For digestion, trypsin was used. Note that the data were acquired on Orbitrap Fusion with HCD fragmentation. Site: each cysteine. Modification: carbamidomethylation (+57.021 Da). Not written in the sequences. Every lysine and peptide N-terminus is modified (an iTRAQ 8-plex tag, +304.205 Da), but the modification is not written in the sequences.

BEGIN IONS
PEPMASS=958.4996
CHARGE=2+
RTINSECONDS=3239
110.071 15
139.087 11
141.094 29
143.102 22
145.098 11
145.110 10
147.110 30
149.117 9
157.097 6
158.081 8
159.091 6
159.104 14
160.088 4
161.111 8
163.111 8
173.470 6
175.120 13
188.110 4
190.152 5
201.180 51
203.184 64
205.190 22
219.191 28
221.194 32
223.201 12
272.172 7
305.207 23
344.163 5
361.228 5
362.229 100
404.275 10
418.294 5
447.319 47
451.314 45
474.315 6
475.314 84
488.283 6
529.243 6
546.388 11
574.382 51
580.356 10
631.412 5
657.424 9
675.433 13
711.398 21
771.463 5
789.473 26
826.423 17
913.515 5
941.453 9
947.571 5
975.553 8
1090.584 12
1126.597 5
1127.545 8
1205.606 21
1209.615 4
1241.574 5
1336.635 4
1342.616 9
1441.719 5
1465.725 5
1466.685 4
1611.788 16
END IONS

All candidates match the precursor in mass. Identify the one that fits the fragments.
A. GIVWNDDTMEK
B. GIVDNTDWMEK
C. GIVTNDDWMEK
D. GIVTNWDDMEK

D fits best.

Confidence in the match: high
Assigned peaks: 159.09 [immonium W], 362.23 [b1], 447.32 [a2], 451.31 [y1], 475.31 [b2], 546.39 [a3], 574.38 [b3], 580.36 [y2], 657.42 [b4-18], 675.43 [b4], 711.40 [y3], 771.46 [b5-18], 789.47 [b5], 826.42 [y4], 941.45 [y5], 975.55 [b6], 1090.58 [b7], 1127.55 [y6], 1205.61 [b8], 1241.57 [y7], 1336.64 [b9], 1342.62 [y8]